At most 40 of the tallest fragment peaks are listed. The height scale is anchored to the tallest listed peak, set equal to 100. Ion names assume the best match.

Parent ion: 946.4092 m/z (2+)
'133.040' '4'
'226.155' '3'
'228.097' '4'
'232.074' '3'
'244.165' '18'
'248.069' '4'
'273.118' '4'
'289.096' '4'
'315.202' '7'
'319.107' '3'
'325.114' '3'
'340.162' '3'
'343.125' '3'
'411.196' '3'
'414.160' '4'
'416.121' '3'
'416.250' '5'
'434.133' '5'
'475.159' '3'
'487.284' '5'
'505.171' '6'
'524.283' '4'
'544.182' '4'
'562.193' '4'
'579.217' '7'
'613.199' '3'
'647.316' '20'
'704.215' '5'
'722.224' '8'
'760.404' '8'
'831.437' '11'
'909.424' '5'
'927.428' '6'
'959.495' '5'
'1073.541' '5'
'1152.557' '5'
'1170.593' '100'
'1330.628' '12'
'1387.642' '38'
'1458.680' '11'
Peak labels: {"y2+": 244.165, "y3+": 315.202, "y4+": 416.250, "y5+": 487.284, "y6+": 647.316, "y7+": 760.404, "y8+": 831.437, "y9+": 959.495, "y10+": 1073.541, "y11+": 1170.593, "y12+": 1330.628, "y13+": 1387.642, "y14+": 1458.680, "b4+": 434.133, "b5+": 505.171, "b6+": 562.193, "b7+": 722.224, "y2-H2O+": 226.155, "b4-H2O+": 416.121, "b6-H2O+": 544.182, "b7-H2O+": 704.215, "int C(+57.02)A": 232.074, "int SC(+57.02)": 248.069, "int C(+57.02)AG": 289.096, "int SC(+57.02)A": 319.107, "int PNQ": 340.162, "int PNQA": 411.196, "int PNQAI": 524.283}
Ranking:
#1 ADSC(+57.02)AGC(+57.02)PNQAIC(+57.02)ATAPK [high, 99%]
Mods: carbamidomethylation on C4, carbamidomethylation on C7 and carbamidomethylation on C13; Elemental formula: C74H122N24O28S3; Intensity explained: 86%; Backbone bonds with an ion: 13 of 17; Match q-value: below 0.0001; Protein match: Cytosolic Fe-S cluster assembly factor NBP35 (NBP35, A0A8S8ZC52); Order taken from the database: A1-C4, P17-K18

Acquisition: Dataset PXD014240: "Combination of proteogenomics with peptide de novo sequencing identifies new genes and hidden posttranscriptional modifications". Organism(s): Sordaria macrospora. Sample details: strain: R19027 (wild type); genotype: wild type; genome: PRJNA391581; material: mycelium; time: 7 days; medium: BMM liquid medium; method: trypsin digestion, pH 8. The protease here was trypsin.